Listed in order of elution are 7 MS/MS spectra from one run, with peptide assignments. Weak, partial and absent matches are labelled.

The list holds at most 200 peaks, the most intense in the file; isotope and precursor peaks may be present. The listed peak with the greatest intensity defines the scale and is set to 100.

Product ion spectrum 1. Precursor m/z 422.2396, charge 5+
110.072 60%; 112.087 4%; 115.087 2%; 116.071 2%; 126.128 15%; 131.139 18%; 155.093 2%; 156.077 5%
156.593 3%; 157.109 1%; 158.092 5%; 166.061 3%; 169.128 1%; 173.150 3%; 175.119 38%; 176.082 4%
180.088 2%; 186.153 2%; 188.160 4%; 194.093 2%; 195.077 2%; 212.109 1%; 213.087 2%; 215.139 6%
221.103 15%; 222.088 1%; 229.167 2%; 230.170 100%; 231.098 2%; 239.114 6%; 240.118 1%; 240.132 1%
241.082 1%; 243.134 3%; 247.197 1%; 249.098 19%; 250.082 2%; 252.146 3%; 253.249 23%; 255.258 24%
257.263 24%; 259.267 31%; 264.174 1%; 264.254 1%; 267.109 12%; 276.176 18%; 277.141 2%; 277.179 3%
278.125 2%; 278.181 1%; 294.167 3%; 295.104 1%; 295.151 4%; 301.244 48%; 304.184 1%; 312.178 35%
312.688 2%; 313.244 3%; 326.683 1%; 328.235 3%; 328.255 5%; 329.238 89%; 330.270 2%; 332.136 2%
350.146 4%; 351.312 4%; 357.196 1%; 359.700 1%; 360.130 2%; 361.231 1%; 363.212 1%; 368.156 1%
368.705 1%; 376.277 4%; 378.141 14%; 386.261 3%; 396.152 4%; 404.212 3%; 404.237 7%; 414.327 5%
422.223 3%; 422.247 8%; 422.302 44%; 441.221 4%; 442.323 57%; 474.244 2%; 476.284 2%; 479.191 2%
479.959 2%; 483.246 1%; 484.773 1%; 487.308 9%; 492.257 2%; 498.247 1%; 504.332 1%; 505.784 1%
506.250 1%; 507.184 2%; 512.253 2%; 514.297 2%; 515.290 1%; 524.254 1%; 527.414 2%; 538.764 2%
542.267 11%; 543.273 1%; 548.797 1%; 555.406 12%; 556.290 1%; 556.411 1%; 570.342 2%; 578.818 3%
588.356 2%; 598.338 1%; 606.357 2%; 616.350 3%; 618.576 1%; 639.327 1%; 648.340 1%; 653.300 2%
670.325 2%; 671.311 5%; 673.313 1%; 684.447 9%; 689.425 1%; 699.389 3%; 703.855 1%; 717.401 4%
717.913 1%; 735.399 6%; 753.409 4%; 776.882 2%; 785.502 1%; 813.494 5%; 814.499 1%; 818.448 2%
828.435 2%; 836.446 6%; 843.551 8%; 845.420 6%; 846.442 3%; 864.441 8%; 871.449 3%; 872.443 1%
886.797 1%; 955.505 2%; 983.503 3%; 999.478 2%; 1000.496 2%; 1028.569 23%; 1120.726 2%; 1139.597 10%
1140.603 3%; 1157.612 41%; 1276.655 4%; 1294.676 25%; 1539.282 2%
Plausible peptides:
#1 [TMT6plex]-VLLEEHEK[TMT6plex]ETQ[Deamidated]HR (99%)
Peaks accounted for:
intact tag 230.170
b1 329.238
Imm-H 110.072
b2 442.323
a1 301.244
y7 1157.612
y1 175.119
y2 312.178
y8 1294.676
y6 1028.569
internal EH-H2O 249.098
reporter ion 131.139
reporter ion 126.128
internal EEH-H2O 378.141
b3 555.406
internal EH 267.109
y4 542.267
y7-H2O 1139.597
b4 684.447
internal EK[TMT6plex] 487.308
internal EH-CO 239.114
internal LE-CO 215.139
a2 414.327
b5 813.494
y1-NH3 158.092
y5 671.311
Imm-R-NH3 112.087
internal EEH 396.152
internal EHEK[TMT6plex] 753.409
internal TQ[Deamidated]H-H2O 350.146
y2-NH3 295.151
y3 441.221
y8-H2O 1276.655
internal EK[TMT6plex]ET 717.401
internal EK[TMT6plex]E 616.350
y2-H2O 294.167
internal LE 243.134
y2²⁺ 156.593
y7-H2O 13C 1140.603
y5-H2O 653.300
a3 527.414
internal K[TMT6plex]ET 588.356
internal ET-H2O 213.087
internal K[TMT6plex]ET-H2O 570.342
internal ET 231.098
y10²⁺ 776.882
a5 785.502
y1-H2O 157.109
y8-NH3²⁺ 639.327
y6-H2O²⁺ 505.784
y4-H2O 524.254
internal EK[TMT6plex]E-H2O 598.338
internal TQ[Deamidated]H 368.156
internal EH-CO 13C 240.118
b5 13C 814.499
b3 13C 556.411
y4 13C 543.273

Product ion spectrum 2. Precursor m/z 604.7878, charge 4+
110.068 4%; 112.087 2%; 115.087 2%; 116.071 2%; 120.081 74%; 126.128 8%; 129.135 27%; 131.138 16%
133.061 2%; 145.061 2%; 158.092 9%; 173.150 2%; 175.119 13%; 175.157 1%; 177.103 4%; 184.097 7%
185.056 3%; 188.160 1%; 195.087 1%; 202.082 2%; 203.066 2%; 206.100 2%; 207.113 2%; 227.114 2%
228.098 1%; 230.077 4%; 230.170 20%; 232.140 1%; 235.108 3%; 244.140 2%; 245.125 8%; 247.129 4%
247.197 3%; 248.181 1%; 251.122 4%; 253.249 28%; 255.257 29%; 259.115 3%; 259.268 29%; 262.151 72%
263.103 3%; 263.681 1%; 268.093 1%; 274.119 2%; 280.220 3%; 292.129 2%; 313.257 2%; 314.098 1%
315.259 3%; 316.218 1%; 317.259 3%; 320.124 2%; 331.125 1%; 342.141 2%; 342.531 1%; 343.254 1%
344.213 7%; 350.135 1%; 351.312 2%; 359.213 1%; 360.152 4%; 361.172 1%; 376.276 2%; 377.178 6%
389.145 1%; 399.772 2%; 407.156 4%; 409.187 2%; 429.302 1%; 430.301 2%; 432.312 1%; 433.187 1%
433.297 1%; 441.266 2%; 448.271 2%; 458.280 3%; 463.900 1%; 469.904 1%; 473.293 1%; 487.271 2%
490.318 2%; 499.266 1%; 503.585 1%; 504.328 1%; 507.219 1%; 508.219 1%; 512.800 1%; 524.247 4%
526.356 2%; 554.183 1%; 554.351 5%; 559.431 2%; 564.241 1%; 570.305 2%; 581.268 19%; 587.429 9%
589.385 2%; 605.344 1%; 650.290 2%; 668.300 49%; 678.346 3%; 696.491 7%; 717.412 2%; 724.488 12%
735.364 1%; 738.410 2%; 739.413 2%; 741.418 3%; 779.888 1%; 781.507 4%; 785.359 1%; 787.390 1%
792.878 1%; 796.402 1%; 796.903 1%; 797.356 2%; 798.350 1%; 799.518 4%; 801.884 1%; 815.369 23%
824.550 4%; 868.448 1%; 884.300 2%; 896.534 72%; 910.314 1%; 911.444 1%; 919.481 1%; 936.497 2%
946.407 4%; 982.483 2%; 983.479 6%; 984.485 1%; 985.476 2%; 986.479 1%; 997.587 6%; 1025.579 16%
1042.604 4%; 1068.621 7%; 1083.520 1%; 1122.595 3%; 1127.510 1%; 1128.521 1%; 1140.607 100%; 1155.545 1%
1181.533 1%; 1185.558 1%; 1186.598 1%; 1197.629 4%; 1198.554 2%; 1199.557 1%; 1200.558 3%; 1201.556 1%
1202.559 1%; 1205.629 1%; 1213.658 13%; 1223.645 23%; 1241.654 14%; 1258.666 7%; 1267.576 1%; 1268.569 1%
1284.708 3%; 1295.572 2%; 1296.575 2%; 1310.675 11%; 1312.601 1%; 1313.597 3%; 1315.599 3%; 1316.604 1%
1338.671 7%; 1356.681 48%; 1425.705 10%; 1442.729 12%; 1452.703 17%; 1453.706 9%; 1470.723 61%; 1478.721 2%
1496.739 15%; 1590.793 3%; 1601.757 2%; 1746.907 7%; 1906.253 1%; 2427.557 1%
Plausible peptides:
#1 [TMT6plex]-K[TMT6plex]HGDEDTNN[Deamidated]MFSGFDSR (55%)
#2 [TMT6plex]-K[TMT6plex]HGDEDTN[Deamidated]NMFSGFDSR (40%)
Same sequence; the site is what is uncertain.
Peaks accounted for for the first candidate:
b6 1140.607
Imm-F 120.081
y2 262.151
b4 896.534
b9 1470.723
y6 668.300
reporter ion 129.135
b7-H2O 1223.645
y7 815.369
intact tag 230.170
y5 581.268
b9-H2O 1452.703
b5 1025.579
reporter ion 131.138
b7 1241.654
a7 1213.658
y1 175.119
a9 1442.729
b2 724.488
b9-H2O 13C 1453.706
b1 587.429
y1-NH3 158.092
reporter ion 126.128
y2-NH3 245.125
b8-NH3 1338.671
a2 696.491
a5 997.587
y3 377.178
internal NN[Deamidated] 230.077
y3-NH3 360.152
b3 781.507
y4 524.247
y8 946.407
internal SGFD 407.156
b6-H2O 1122.595
internal DS-H2O 185.056
internal FD 263.103
internal FS 235.108
b8²⁺ 678.346
y6-H2O 650.290
y7-H2O 797.356
y2-H2O 244.140
internal FS-CO 207.113
internal NN[Deamidated]-CO 202.082
internal FSG-H2O 274.119
internal FSG 292.129
Imm-R-NH3 112.087
internal SG 145.061
b10 1601.757
internal GFD 320.124
a1 559.431
internal DS 203.066
y5-NH3 564.241
internal HG 195.087
b5³⁺ 342.531
y4-NH3 507.219
internal DTN 331.125
internal FDS 350.135
b10-NH3²⁺ 792.878
y4-NH3 13C 508.219

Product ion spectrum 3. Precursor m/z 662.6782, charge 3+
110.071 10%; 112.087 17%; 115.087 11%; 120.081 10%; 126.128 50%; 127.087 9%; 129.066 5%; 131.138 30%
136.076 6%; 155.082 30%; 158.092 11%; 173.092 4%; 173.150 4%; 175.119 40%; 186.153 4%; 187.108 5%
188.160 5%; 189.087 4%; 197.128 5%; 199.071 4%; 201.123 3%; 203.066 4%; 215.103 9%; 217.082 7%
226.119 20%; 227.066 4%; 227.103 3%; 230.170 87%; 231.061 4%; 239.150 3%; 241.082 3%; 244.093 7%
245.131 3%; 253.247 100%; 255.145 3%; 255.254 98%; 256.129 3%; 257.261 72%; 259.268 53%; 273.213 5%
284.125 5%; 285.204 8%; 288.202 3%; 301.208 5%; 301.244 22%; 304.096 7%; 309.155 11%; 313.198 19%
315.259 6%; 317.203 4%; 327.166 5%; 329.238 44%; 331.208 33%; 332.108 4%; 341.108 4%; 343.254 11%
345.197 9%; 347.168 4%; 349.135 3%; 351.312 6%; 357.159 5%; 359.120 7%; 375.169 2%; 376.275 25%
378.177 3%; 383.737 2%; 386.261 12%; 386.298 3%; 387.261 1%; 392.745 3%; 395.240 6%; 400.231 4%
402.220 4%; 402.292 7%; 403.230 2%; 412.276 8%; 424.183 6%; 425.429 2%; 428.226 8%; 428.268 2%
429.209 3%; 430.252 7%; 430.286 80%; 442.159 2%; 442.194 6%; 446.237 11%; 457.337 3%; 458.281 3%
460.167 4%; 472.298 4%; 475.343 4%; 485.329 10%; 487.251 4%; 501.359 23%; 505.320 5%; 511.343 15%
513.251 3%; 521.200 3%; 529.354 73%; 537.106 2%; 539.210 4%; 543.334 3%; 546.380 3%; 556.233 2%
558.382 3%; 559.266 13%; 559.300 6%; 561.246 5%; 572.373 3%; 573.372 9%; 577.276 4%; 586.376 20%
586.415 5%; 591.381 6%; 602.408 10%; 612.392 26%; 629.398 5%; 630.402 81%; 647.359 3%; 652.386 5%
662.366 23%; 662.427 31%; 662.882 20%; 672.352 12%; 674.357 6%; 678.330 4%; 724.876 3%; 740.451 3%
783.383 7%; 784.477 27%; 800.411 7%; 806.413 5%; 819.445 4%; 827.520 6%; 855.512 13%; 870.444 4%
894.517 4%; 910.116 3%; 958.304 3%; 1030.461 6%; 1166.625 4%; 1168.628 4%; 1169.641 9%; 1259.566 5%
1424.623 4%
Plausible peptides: no peptide assigned

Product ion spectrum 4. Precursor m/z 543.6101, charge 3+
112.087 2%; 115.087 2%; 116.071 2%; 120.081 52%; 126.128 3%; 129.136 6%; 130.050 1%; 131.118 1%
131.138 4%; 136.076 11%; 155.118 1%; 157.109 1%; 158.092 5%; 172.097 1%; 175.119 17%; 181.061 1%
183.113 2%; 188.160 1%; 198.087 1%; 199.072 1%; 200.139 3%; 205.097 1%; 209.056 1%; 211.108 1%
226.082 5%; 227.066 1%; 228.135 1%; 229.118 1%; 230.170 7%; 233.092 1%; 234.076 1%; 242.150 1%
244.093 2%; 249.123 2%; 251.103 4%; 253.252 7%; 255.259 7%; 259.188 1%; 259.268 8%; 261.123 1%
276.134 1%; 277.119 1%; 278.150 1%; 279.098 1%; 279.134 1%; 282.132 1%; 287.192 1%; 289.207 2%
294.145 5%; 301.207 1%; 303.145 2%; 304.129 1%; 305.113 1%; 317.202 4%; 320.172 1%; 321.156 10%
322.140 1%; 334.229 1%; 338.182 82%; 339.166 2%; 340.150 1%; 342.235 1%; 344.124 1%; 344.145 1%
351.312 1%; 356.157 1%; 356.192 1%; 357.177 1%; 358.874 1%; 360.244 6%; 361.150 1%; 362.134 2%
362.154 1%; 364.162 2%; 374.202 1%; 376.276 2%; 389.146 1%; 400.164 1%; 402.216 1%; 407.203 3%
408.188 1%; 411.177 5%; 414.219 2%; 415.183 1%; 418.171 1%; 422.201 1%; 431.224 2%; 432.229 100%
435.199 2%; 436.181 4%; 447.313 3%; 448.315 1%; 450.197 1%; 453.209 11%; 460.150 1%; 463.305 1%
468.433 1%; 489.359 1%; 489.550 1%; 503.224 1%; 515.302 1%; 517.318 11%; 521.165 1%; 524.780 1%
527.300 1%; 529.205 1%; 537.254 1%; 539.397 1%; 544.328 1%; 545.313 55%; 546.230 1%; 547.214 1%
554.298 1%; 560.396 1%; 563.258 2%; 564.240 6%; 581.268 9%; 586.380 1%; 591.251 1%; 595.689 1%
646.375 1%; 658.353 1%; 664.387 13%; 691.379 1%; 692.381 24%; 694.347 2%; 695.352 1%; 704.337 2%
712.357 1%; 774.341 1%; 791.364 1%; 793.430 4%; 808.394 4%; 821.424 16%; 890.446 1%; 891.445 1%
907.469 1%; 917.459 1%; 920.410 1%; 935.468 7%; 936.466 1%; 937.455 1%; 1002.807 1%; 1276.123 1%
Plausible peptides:
#1 [TMT6plex]-SDLFENLQN[Deamidated]YR (99%)
Peaks accounted for:
b2 432.229
y2 338.182
b3 545.313
Imm-F 120.081
b4 692.381
y1 175.119
b5 821.424
a4 664.387
Imm-Y 136.076
a3 517.318
y3 453.209
y2-NH3 321.156
y4 581.268
b6 935.468
intact tag 230.170
y4-NH3 564.240
reporter ion 129.136
y1-NH3 158.092
internal EN-H2O 226.082
b1 317.202
a5 793.430
reporter ion 131.138
y3-NH3 436.181
y6 808.394
internal N[Deamidated]Y-CO 251.103
reporter ion 126.128
internal NL-CO 200.139
y5 694.347
y3-H2O 435.199
b2-H2O 414.219
y4-H2O 563.258
y5-NH3²⁺ 339.166
a1 289.207
Imm-R-NH3 112.087
internal FE-CO 249.123
internal EN 244.093
internal FE 277.119
y2-H2O 320.172
a6 907.469
y1-H2O 157.109
y7-NH3 920.410
internal NL 228.135
internal N[Deamidated]Y 279.098
y6-NH3 791.364
internal ENL 357.177
internal LQ 242.150
b6-H2O 917.459
internal DL 229.118
b3-H2O 527.300
internal NLQ 356.192
b6 13C 936.466
y5 13C 695.352

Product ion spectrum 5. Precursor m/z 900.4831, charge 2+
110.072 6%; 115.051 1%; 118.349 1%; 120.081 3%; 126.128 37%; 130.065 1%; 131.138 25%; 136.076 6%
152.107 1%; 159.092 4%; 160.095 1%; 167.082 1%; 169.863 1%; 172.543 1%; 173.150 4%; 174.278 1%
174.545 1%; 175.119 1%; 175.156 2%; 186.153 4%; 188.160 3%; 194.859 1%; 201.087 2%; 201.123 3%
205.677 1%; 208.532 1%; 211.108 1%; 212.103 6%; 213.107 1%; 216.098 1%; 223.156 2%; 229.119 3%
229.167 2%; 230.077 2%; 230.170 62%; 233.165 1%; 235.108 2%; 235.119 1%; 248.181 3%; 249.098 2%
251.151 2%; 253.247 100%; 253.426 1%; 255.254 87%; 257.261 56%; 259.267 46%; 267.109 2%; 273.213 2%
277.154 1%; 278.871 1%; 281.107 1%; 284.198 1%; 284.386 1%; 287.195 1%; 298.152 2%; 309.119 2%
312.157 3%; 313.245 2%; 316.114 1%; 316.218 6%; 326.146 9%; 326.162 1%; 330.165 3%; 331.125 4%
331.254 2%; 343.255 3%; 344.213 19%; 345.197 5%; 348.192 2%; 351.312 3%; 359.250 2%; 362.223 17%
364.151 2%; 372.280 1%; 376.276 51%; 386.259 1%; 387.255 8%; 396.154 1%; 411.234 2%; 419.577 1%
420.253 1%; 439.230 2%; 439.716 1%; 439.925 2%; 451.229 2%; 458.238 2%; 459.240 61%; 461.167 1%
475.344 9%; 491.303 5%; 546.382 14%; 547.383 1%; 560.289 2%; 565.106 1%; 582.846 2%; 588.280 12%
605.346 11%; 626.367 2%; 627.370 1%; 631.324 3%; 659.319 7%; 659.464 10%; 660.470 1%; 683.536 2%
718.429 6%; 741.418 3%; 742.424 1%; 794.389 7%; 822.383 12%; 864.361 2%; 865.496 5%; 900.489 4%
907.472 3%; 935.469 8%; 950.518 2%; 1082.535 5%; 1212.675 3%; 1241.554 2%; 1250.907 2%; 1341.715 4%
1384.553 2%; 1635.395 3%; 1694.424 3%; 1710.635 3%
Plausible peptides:
#1 [TMT6plex]-NN[Deamidated]EAYLFINDK[TMT6plex] (95%)
#2 [TMT6plex]-N[Deamidated]NEAYLFINDK[TMT6plex] (5%)
Same sequence; the site is what is uncertain.
Peaks accounted for for the first candidate:
intact tag 230.170
b2 459.240
y1 376.276
reporter ion 126.128
reporter ion 131.138
b1 344.213
b3 588.280
b5 822.383
y3 605.346
b6 935.469
a5 794.389
b4 659.319
y4 718.429
Imm-Y 136.076
a1 316.218
y2 491.303
y5 865.496
b7 1082.535
y9 1341.715
precursor²⁺ 900.489
Imm-F 120.081
a4 631.324
a6 907.472
y8 1212.675
internal EAY 364.151
internal AYL 348.192
a3 560.289
y1-NH3 359.250
internal N[Deamidated]EA 316.114

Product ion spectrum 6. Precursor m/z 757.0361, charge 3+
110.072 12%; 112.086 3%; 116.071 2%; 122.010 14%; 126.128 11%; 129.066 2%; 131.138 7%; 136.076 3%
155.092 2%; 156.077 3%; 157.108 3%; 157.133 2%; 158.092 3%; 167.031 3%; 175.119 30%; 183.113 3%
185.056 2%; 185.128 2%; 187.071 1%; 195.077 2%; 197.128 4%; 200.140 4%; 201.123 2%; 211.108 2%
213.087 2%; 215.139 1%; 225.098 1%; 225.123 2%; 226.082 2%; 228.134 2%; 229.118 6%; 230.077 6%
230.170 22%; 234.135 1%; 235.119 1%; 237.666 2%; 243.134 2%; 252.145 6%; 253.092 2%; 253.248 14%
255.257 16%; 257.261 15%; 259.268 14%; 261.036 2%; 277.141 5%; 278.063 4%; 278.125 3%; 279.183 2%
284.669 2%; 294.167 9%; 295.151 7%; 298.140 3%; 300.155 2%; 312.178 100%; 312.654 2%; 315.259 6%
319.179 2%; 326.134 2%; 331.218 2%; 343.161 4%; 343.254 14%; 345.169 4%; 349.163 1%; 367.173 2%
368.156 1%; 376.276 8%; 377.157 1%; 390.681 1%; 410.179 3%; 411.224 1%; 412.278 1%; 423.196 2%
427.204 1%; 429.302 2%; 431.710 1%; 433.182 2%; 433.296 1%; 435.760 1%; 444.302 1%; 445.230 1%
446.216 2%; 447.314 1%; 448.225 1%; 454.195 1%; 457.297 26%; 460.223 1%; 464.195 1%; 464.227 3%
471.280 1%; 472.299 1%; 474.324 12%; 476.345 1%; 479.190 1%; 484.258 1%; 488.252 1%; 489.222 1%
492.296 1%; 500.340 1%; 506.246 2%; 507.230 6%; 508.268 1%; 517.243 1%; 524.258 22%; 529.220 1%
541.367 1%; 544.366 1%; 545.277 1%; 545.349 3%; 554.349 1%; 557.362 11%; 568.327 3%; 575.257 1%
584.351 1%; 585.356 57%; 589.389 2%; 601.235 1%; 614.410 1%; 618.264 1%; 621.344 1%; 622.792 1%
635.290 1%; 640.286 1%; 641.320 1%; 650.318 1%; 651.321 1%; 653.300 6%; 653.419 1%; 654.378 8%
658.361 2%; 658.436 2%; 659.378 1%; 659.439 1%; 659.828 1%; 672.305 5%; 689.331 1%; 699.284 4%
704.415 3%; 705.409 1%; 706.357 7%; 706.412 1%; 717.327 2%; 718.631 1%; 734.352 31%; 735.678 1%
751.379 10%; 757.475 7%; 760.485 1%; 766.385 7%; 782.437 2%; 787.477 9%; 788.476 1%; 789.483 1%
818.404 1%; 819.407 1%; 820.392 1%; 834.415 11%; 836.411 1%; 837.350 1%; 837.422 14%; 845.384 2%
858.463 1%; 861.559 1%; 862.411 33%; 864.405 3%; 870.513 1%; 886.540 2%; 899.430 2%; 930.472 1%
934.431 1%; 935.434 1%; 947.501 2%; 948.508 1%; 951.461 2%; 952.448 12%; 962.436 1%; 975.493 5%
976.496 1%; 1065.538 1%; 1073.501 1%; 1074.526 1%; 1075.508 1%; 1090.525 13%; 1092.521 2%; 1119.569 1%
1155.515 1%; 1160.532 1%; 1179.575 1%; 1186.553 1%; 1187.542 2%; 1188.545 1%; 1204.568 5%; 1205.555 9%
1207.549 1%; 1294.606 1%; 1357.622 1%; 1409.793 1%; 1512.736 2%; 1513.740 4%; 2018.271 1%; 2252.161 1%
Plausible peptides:
#1 [+229.1629]-LNQC[+45.9877]QLDNIN[+0.9840]ALEPDHR (85%)
#2 none of these (15%)
Peaks accounted for:
y2 312.178
b3 585.356
b5 862.411
b4 734.352
y1 175.119
b2 457.297
y4 524.258
intact tag 230.170
b1 343.254
y7 837.422
b7 1090.525
y8 952.448
Imm-H 110.072
reporter ion 126.128
a5 834.415
a3 557.362
y2-H2O 294.167
a4 706.357
reporter ion 131.138
y6 766.385
y2-NH3 295.151
y5 653.300
y4-NH3 507.230
internal LD 229.118
a1 315.259
internal DN 230.077
b6 975.493
b8 1204.568
internal QC[+45.9877] 278.063
internal NI-CO 200.140
internal LDN 343.161
y1-NH3 158.092
Imm-R-NH3 112.086
y1-H2O 157.108
b3-NH3 568.327
y3-NH3 410.179
internal LD-CO 201.123
b5-NH3 845.384
a2 429.302
internal NI 228.134
internal DH 253.092
internal LE-H2O 225.123
internal IN[+0.9840]A 300.155
internal AL-CO 157.133
a6 947.501
y4-H2O 506.246
b4-NH3 717.327
internal AL 185.128
b8-NH3 1187.542
internal PD 213.087
internal LE 243.134
y5-H2O 635.290
internal N[+0.9840]A 187.071
internal DH-CO 225.098
y8-H2O 934.431
internal LE-CO 215.139
y8-H2O 13C 935.434
y11 1294.606
y9 1065.538
b8-H2O 1186.553
y3 427.204
b7-NH3 1073.501
y10 1179.575
b6 13C 976.496
internal EPDH 479.190
y7-NH3 820.392
internal ALEP 411.224
a6 13C 948.508
b8-NH3 13C 1188.545

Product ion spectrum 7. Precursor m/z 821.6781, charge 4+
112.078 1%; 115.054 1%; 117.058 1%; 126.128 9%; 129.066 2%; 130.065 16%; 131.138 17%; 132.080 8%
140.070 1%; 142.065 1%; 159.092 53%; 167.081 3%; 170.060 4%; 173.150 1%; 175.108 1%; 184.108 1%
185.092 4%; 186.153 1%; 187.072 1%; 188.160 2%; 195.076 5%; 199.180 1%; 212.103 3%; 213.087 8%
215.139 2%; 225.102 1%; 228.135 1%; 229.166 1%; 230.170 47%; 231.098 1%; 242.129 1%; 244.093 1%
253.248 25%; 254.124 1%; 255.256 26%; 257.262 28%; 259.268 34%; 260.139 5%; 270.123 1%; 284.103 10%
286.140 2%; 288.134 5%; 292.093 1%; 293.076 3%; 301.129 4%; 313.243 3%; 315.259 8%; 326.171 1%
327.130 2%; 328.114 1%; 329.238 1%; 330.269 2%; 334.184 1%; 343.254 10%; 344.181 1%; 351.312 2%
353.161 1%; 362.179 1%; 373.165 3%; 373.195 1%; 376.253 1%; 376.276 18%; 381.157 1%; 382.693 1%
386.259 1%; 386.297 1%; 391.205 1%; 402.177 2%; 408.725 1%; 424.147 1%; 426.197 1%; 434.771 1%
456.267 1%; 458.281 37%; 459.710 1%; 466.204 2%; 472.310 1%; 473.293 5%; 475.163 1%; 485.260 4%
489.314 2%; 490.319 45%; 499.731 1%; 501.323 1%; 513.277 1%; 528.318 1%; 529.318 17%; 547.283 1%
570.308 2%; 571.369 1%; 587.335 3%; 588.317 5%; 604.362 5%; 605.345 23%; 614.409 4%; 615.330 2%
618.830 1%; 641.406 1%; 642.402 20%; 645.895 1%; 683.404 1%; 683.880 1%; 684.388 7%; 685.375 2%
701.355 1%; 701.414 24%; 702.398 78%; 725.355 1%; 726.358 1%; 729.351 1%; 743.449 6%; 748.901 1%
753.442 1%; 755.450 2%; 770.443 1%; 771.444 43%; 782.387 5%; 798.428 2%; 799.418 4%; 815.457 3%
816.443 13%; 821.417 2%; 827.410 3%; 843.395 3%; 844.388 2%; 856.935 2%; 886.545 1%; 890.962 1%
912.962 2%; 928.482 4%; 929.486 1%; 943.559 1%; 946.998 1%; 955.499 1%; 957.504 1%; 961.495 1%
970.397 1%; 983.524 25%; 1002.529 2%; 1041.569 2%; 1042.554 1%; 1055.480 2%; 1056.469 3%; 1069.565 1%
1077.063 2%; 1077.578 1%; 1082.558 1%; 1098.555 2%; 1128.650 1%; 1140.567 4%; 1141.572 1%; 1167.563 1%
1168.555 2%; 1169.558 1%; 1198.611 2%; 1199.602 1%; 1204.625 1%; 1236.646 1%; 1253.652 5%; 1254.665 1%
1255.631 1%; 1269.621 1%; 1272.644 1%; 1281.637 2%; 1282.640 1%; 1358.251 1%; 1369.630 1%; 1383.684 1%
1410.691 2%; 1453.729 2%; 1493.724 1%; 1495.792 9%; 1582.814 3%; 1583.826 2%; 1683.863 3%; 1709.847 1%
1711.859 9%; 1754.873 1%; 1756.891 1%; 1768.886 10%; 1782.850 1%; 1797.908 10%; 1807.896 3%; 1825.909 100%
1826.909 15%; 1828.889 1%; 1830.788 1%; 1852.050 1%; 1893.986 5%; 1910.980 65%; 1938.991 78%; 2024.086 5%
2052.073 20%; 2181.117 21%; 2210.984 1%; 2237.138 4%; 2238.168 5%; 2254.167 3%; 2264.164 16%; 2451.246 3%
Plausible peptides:
#1 [TMT6plex]-LDALEPDNRIESEGGLIETWNPN[Deamidated]NK[TMT6plex] (98%)
Peaks accounted for:
b15 1825.909
b16 1938.991
y4 702.398
Imm-W 159.092
intact tag 230.170
y2 490.319
b5 771.444
b2 458.281
b7 983.524
y3 605.345
b18 2181.117
b4 642.402
b17 2052.073
y1 376.276
reporter ion 131.138
b3 529.318
b19-H2O 2264.164
b15 13C 1826.909
y5 816.443
a15 1797.908
b14 1768.886
b1 343.254
b13 1711.859
b11 1495.792
reporter ion 126.128
internal PD 213.087
a1 315.259
y4-H2O 684.388
a5 743.449
internal TW 288.134
internal TW-CO 260.139
a17 2024.086
y2-NH3 473.293
y3-NH3 588.317
internal PD-CO 185.092
a4 614.409
y5-NH3 799.418
internal WN 301.129
y3-H2O 587.335
y13-H2O 1683.863
b15-H2O 1807.896
b12 1582.814
internal NP 212.103
y6 1002.529
internal PDN 327.130
y4-NH3 685.375
b12 13C 1583.826
internal TWN 402.177
a3 501.323
b9-NH3 1236.646
internal PDNRIE 725.355
internal IET-H2O 326.171
internal ET 231.098
y5²⁺ 408.725
y2-H2O 472.310
b16-NH3²⁺ 961.495
internal DA 187.072
b18-NH3²⁺ 1082.558
internal TW-H2O 270.123
internal EGG 244.093
b10²⁺ 683.880
internal IET 344.181
internal GGL 228.135
internal NP-CO 184.108
internal NRIE 513.277
b9-NH3²⁺ 618.830
internal PDNRIE 13C 726.358

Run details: Biological source: Lathyrus oleraceus subsp. oleraceus. Yellow pea seeds were treated with radio frequency processing and the protein isolate was analysed by TMT-labelled global proteomics. Runs are fractions of two TMT plexes; the mixed conditions are labelled within each run. Enzymatic digestion was performed using trypsin. MS used: Q Exactive.